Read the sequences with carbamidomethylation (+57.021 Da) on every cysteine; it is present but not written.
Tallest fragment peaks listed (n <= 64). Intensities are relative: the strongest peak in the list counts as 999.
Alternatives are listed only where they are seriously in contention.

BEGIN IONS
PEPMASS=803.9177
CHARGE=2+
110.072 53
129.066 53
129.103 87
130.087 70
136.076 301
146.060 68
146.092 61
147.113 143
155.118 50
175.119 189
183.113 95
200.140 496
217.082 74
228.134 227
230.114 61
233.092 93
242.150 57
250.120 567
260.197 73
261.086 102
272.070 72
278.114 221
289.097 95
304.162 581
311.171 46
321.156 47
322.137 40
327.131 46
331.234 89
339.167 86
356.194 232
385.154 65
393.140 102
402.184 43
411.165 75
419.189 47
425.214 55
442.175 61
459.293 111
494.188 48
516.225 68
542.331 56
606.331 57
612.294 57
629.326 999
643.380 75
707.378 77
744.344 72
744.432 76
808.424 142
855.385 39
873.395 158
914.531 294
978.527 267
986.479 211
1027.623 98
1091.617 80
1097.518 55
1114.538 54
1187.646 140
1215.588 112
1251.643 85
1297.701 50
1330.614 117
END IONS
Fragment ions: a2 200.140, y10-CH4SO 914.531, y10 978.527, b3 356.194, b2 228.134, y1 147.113, y8 808.424, y12-CH4SO 1187.646, b13-NH3 1330.614, y5 459.293, y3 331.234, y1-H2O 129.103, b3-NH3 339.167, y12 1251.643, y11 1091.617, y7 707.378, y7-CH4SO 643.380, y2 260.197, y1-NH3 130.087, b4 516.225, y6 606.331, y6-CH4SO 542.331, internal LQC 402.184
Sequence: NLQCLGLTTM(ox)GAALK
Estimated probability: 0.99
Mods: oxidation on M10 | Matched intensity: 37% | Bonds covered: 11 of 14 | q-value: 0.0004 | Observed mass: 1605.821 Da | Order not shown by the fragments: N1-L2, G6-L7, G11-A12

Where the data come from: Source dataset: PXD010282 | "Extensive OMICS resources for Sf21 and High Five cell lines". The study covers Spodoptera frugiperda and Trichoplusia ni. The sample: strain: Sf21; material: cells; extract: tryptic peptides, high pH reversed-phase prefractionated; method: MaxQuant Andromeda peak list, HCD FTMS. Proteins were proteolysed with trypsin. Note that fragments of known charge are reported as if singly charged.